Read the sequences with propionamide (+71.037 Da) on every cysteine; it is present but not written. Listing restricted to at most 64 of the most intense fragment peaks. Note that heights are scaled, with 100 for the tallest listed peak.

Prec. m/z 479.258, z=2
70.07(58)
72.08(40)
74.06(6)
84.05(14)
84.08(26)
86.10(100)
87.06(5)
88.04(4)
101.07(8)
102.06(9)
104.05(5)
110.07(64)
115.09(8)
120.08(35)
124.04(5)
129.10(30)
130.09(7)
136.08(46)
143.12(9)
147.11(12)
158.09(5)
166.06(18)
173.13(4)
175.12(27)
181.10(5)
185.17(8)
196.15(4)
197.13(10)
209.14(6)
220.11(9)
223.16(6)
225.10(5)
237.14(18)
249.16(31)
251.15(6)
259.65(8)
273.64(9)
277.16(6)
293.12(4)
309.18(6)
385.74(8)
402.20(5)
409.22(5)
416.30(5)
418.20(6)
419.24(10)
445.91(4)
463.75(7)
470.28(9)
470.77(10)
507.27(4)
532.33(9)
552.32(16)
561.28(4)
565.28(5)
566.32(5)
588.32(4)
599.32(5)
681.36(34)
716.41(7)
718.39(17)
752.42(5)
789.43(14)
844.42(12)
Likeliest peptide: LYEYITR (confident, 98%)
Theoretical neutral mass: 956.4967 Da
Matched intensity: 34%
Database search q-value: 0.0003
Protein: DNA topoisomerase 3-beta-1 (TOP3B, O95985)
Taxon: Homo sapiens
Residues whose order the peaks leave open: Y4-T6
Interpreted peaks: T immonium 74.06; E-H2O immonium 84.05; L/I immonium 86.10; E immonium 102.06; Y immonium 136.08; y1-NH3 158.09; y1 175.12; a2 249.16; b2 277.16; y4 552.32; y5 681.36; y6 844.42

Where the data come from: Sample species: Homo sapiens. Proteins were subjected to digestion with trypsin. Peptides were fragmented with HCD and the spectra were recorded on Q Exactive HF.